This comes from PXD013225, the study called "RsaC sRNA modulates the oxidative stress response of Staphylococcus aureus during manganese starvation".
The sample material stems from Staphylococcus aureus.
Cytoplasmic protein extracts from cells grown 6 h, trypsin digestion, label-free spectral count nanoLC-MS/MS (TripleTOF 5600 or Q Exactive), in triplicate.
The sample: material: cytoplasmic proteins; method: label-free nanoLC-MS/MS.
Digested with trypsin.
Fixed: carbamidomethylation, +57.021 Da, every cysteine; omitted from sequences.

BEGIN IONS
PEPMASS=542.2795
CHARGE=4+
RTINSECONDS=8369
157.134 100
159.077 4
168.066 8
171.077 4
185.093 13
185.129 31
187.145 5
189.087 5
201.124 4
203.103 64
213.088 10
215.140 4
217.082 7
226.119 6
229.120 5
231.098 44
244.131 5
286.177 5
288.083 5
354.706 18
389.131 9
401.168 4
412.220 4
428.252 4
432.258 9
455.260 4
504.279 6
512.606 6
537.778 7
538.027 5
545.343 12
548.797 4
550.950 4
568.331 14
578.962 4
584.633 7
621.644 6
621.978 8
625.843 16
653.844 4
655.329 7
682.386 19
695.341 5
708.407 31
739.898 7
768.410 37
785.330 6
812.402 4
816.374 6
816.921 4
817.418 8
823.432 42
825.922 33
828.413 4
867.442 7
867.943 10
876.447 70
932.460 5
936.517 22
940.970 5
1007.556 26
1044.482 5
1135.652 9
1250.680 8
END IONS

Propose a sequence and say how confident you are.
1) ALTETDGDIDKAIDYLREK (0.99)

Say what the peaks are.
- a_2, 157.134
- b_2, 185.129
- internal LT-CO, 187.145
- internal TD-CO, 189.087
- internal DI-CO, 201.124
- internal TE-CO, 203.103
- internal TE-H2O, 213.088
- internal LT, 215.140
- internal TD, 217.082
- internal DI, 229.120
- internal TE, 231.098
- internal DK, 244.131
- b_3, 286.177
- internal DGD, 288.083
- y_5^2, 354.706
- internal TDGD, 389.131
- internal DGDI, 401.168
- y_6^2, 412.220
- internal IDKA, 428.252
- y_3, 432.258
- y_11^3, 455.260
- y_8^2, 504.279
- y_13^3, 512.606
- p-H2O^4, 537.778
- p-NH3^4, 538.027
- y_4, 545.343
- y_14^3, 550.950
- y_9^2, 568.331
- y_15^3, 584.633
- y_10^2, 625.843
- y_11^2, 682.386
- y_5, 708.407
- y_12^2, 739.898
- y_13^2, 768.410
- b_8-H2O, 785.330
- y_14-H2O^2, 816.921
- y_6, 823.432
- y_14^2, 825.922
- y_15-H2O^2, 867.442
- y_15-H2O^2+i, 867.943
- y_15^2, 876.447
- y_16-NH3^2, 932.460
- y_7, 936.517
- y_16^2, 940.970
- y_8, 1007.556
- y_9, 1135.652
- y_10, 1250.680